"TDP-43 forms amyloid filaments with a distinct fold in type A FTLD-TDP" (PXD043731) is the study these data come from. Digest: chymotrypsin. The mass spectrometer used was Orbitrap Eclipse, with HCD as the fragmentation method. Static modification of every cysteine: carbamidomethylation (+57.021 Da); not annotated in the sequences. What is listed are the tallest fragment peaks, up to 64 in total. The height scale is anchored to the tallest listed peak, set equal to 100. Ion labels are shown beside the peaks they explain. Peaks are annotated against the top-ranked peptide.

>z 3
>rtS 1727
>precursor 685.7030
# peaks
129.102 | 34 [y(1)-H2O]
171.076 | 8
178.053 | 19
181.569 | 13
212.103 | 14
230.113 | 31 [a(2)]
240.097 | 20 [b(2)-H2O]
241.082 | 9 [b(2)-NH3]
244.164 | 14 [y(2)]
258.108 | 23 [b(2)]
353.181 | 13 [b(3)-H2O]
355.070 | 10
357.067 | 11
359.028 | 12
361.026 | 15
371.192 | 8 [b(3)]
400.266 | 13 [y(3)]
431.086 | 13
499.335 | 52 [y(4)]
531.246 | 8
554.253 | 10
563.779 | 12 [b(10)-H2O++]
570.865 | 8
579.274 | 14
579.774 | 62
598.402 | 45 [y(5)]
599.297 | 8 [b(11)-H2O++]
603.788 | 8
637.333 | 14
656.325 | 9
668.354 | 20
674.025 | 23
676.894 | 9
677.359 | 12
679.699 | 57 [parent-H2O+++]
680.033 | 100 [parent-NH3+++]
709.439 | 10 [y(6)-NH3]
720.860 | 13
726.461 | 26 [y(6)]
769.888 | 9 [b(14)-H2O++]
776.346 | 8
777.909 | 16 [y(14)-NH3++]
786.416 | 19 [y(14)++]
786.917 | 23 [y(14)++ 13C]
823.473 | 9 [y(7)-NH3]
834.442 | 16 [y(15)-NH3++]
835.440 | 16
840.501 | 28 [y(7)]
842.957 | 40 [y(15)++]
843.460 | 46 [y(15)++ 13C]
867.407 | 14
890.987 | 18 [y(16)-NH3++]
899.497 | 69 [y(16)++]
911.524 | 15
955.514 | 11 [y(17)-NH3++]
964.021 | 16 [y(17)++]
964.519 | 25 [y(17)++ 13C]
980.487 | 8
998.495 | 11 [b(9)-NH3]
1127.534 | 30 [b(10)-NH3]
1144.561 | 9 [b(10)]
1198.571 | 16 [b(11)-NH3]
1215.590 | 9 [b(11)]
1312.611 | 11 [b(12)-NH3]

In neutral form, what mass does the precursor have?
(m/z − 1.00728) × 3 = 2054.087 Da.

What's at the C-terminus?
K = lysine.

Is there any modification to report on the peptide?
Modifications to report: none.

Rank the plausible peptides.
QEIINRSSSEANQVVRPK 99%

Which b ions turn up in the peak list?
b2, b3, b10 and b11.